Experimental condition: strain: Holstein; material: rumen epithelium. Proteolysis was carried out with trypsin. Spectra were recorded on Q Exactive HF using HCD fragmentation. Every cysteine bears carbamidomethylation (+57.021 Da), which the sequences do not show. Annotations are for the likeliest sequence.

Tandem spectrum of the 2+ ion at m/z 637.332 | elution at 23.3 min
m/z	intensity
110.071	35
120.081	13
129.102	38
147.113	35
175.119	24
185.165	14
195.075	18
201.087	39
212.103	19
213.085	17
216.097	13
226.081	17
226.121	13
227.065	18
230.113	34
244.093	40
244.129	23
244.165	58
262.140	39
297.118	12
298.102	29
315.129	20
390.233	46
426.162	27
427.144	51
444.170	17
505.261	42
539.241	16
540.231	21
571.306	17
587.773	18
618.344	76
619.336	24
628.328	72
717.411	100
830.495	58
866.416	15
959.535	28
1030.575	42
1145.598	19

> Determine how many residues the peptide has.
The peptide has 11 residues.

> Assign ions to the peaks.
m/z 129.10: y1-H2O
m/z 147.11: y1
m/z 201.09: int(AE)
m/z 216.10: a2
m/z 226.08: b2-H2O
m/z 227.07: b2-NH3
m/z 244.09: b2
m/z 244.13: y2-H2O
m/z 262.14: y2
m/z 297.12: b3-H2O
m/z 298.10: b3-NH3
m/z 315.13: b3
m/z 390.23: y3
m/z 426.16: b4-H2O
m/z 427.14: b4-NH3
m/z 444.17: b4
m/z 505.26: y4
m/z 539.24: b5-H2O
m/z 540.23: b5-NH3
m/z 618.34: y5
m/z 628.33: precursor-H2O++
m/z 717.41: y6
m/z 830.50: y7
m/z 866.42: b8-H2O
m/z 959.54: y8
m/z 1030.58: y9
m/z 1145.60: y10

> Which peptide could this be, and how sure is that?
QDAEIVLDKDK
Confidence: high, 99%

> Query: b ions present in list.
b2, b3 and b4.

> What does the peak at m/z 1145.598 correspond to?
The ion y10 gives the peak at m/z 1145.598; it corresponds to the last 10 residues (DAEIVLDKDK), charge 1+.